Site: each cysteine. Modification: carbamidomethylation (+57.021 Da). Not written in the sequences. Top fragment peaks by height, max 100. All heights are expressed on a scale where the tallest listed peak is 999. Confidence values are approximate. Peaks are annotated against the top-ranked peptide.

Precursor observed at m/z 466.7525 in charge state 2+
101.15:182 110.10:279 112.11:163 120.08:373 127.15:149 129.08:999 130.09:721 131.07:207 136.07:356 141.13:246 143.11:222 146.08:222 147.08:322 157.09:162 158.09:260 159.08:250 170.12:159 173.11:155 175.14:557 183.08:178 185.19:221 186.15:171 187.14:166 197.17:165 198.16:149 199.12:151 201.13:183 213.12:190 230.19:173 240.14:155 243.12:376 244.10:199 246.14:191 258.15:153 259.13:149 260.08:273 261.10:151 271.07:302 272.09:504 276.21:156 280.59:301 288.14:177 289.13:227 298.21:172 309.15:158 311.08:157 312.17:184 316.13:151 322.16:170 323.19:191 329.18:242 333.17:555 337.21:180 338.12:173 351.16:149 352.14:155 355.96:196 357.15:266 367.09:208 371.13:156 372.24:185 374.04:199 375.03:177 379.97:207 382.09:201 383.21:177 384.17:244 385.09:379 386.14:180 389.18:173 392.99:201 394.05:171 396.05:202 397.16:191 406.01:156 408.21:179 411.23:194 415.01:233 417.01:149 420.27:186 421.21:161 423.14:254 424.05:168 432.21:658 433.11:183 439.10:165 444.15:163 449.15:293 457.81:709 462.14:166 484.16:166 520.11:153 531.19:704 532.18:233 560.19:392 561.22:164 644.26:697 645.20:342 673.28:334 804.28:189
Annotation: 457.81 [precursor-H2O²⁺], 531.19 [y5], 644.26 [y6], 432.21 [y4], 175.14 [y1], 333.17 [y3], 272.09 [b2-NH3], 385.09 [b3-NH3], 645.20 [y6 isotope], 271.07 [b2-H2O], 384.17 [b3-H2O], 532.18 [y5 isotope], 289.13 [b2], 804.28 [y7], 433.11 [y4 isotope], 101.15 [a1], 484.16 [b4-NH3], 157.09 [y1-H2O], 276.21 [y2]
Best match: QCIVVGTR
Confidence: 99%
Formula: C38H69N13O12S
Intensity explained: 29%

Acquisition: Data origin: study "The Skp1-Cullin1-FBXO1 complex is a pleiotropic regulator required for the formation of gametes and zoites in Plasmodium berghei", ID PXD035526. Sample species: Plasmodium berghei anka. Sample conditions: strain: ANKA; extract: anti-HA co-immunoprecipitation. The fragment scans are low resolution (about ±0.5 m/z).